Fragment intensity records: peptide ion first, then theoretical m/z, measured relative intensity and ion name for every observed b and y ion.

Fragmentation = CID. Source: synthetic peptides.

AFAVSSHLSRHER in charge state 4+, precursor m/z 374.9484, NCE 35
426.8936 -> 100 = y11^3
554.7839 -> 10 = y9^2
475.9164 -> 10 = y12^3
476.2504 -> 10 = b5
219.1128 -> 9 = b2
403.2145 -> 8 = y10^3
290.1499 -> 1 = b3
312.1704 -> 1 = y7^3
175.1190 -> 1 = y1
604.3182 -> 1 = y10^2
467.7519 -> 1 = y7^2
511.2679 -> 1 = y8^2
342.6805 -> 1 = y5^2
341.1811 -> 1 = y8^3
399.2225 -> 1 = y6^2
441.2205 -> 1 = y3
304.1616 -> 1 = y2
350.6743 -> 1 = b7^2
450.7323 -> 1 = b9^2
389.2183 -> 1 = b4
299.1644 -> 1 = y4^2
352.8577 -> 1 = b10^3
370.1917 -> 1 = y9^3
221.1139 -> 1 = y3^2
398.5440 -> 1 = b11^3
407.2163 -> 1 = b8^2
147.7450 -> 1 = y3^3
266.4841 -> 1 = y6^3
639.8367 -> 1 = y11^2
813.4254 -> 1 = b8
563.2824 -> 1 = b6
597.3123 -> 1 = b11^2
597.3216 -> 1 = y4
684.3536 -> 1 = y5
797.4377 -> 1 = y6
713.3709 -> 1 = y12^2

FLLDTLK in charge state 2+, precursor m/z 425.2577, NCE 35
589.3555 -> 100 = y5
261.1598 -> 32 = b2
590.3184 -> 21 = b5
476.2715 -> 7 = y4
702.4396 -> 5 = y6
703.4025 -> 2 = b6
374.2438 -> 2 = b3
361.2445 -> 2 = y3
489.2708 -> 1 = b4
351.7234 -> 1 = y6^2
147.1128 -> 1 = y1
295.1814 -> 1 = y5^2

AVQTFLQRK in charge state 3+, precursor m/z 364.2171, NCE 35
460.7693 -> 100 = y7^2
171.1128 -> 9 = b2
396.7400 -> 8 = y6^2
510.3035 -> 3 = y8^2
299.1714 -> 1 = b3
431.2725 -> 1 = y3
346.2161 -> 1 = y5^2
544.3566 -> 1 = y4
272.6819 -> 1 = y4^2
472.7693 -> 1 = b8^2
400.2191 -> 1 = b4
691.4250 -> 1 = y5
147.1128 -> 1 = y1
303.2139 -> 1 = y2
216.1399 -> 1 = y3^2
792.4727 -> 1 = y6
547.2875 -> 1 = b5
660.3715 -> 1 = b6

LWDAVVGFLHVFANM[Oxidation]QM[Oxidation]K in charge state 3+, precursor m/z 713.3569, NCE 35
919.9500 -> 100 = y16^2
727.8496 -> 31 = y12^2
777.3838 -> 19 = y13^2
862.4366 -> 19 = y15^2
826.9180 -> 18 = y14^2
684.3715 -> 11 = b6
699.3389 -> 10 = y11^2
300.1707 -> 9 = b2
585.3031 -> 9 = b5
1012.9897 -> 6 = y17^2
486.2347 -> 5 = b4
415.1976 -> 5 = b3
619.3400 -> 5 = b11^2
569.2422 -> 4 = y4
569.2626 -> 4 = y9^2
888.4614 -> 4 = b8
625.8046 -> 4 = y10^2
901.3906 -> 3 = y7
683.2851 -> 3 = y5
741.3930 -> 3 = b7
754.3222 -> 2 = y6
569.8058 -> 2 = b10^2
996.4789 -> 2 = b17^2
1000.4590 -> 2 = y8
1001.5455 -> 1 = b9
785.4142 -> 1 = b14^2
1138.6044 -> 1 = b10
285.1247 -> 1 = y4^2
500.7332 -> 1 = y8^2
858.9319 -> 1 = b15^2
422.2068 -> 1 = y3
922.9612 -> 1 = b16^2
342.1462 -> 1 = y5^2
1137.5179 -> 1 = y9
294.1482 -> 1 = y2
1250.6021 -> 1 = y10
451.1989 -> 1 = y7^2
1237.6729 -> 1 = b11
1384.7412 -> 1 = b12
1455.7783 -> 1 = b13

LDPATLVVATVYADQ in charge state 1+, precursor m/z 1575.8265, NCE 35
1314.7303 -> 100 = b13
1243.6932 -> 90 = b12
880.5139 -> 62 = b9
1429.7573 -> 62 = b14
809.4767 -> 48 = b8
1080.6299 -> 45 = b11
981.5615 -> 41 = b10
1347.7155 -> 40 = y13
767.3570 -> 29 = y7
866.4254 -> 22 = y8
710.4083 -> 19 = b7
696.3199 -> 14 = y6
965.4938 -> 8 = y9
611.3399 -> 4 = b6
1462.7424 -> 3 = y14
1179.6256 -> 2 = y11
595.2722 -> 2 = y5
496.2038 -> 2 = y4
1078.5779 -> 1 = y10
498.2558 -> 1 = b5

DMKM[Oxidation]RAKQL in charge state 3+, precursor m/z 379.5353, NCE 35
445.7657 -> 100 = y7^2
503.2520 -> 60 = b8^2
439.2228 -> 45 = b7^2
511.2859 -> 16 = y8^2
132.1019 -> 9 = y1
247.0747 -> 7 = b2
260.1605 -> 5 = y2
308.2005 -> 5 = y5^2
339.6567 -> 4 = b5^2
381.7182 -> 3 = y6^2
459.2926 -> 3 = y4
762.4291 -> 2 = y6
877.4382 -> 1 = b7
230.1499 -> 1 = y4^2
749.3433 -> 1 = b6
678.3062 -> 1 = b5
261.6062 -> 1 = b4^2
522.2051 -> 1 = b4
615.3937 -> 1 = y5
194.6314 -> 1 = y3^2
388.2554 -> 1 = y3

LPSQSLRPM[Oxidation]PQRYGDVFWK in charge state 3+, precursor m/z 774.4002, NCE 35
579.3289 -> 100 = y4
921.4700 -> 76 = b16^2
704.3799 -> 64 = b12^2
904.9669 -> 55 = y14^2
333.1921 -> 42 = y2
694.3559 -> 29 = y5
648.3302 -> 28 = y10^2
721.8479 -> 28 = y11^2
848.4249 -> 27 = y13^2
626.3293 -> 27 = b11^2
626.3508 -> 27 = b6
599.8038 -> 27 = y9^2
1012.5122 -> 26 = y16^2
879.5047 -> 25 = b8
914.4407 -> 23 = y7
1026.5400 -> 22 = b9
480.2605 -> 22 = y3
751.3774 -> 21 = y6
782.4519 -> 16 = b7
298.1761 -> 15 = b3
814.4223 -> 14 = b14^2
1123.5929 -> 11 = b10
513.2667 -> 10 = b5
1070.5417 -> 9 = y8
562.3000 -> 8 = b10^2
1627.8373 -> 8 = b14
785.9116 -> 8 = b13^2
426.2347 -> 7 = b4
440.2560 -> 7 = b8^2
1198.6003 -> 5 = y9
1295.6531 -> 4 = y10
376.1923 -> 4 = y6^2
1251.6514 -> 3 = b11
290.1681 -> 2 = y4^2
1539.7413 -> 2 = y12
770.3743 -> 1 = y12^2
1407.7526 -> 1 = b12
1442.6885 -> 1 = y11
1570.8159 -> 1 = b13